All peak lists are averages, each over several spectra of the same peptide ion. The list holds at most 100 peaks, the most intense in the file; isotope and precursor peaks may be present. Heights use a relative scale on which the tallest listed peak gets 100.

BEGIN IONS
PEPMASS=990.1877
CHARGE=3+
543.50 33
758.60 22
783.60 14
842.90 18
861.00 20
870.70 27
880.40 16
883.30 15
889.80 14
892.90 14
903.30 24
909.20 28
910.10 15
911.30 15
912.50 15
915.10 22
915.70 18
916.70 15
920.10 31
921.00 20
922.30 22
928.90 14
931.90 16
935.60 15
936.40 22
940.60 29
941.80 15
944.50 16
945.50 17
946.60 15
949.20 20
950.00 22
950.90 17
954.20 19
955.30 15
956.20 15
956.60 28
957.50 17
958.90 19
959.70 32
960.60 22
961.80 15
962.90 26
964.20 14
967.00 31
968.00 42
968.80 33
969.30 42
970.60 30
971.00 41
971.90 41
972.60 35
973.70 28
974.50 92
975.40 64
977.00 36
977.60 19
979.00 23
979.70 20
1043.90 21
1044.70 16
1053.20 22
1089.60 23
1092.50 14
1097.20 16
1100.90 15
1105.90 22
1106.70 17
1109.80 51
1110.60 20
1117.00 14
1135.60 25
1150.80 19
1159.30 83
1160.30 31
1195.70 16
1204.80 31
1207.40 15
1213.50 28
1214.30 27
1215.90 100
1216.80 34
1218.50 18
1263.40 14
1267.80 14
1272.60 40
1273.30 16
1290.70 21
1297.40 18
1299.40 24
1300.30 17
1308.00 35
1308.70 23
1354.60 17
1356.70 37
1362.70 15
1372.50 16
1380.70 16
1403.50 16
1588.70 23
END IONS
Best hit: LLQALIVLEHHLGQGQEDSESQPALSR (0.99)
PTMs: none | Chemical formula: C128H210N38O43 | Share of listed intensity explained: 31% | Bonds covered: 15 of 26 | Order not fixed by the main ion series: L1-Q3, E9-H10, G13-Q14, G15-Q16, S19-E20, S21-Q22, P23-R27
Assigned peaks:
543.50,y5
758.60,y7
974.50,y9
1089.60,y10
1218.50,y11
1403.50,y13
1588.70,y15
920.10,y17 2+
1053.20,y19 2+
1109.80,y20 2+
1159.30,y21 2+
1215.90,y22 2+
1272.60,y23 2+
1308.00,y24 2+
1267.80,b11
1380.70,b12
783.60,b14 2+
940.60,b17 2+
1204.80,b22-H2O 2+
975.40,y9 isotope

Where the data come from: The origin of the sample is Rattus norvegicus. Peptides were fragmented with CID. Low-resolution MS/MS; allow 0.5 m/z on fragment masses.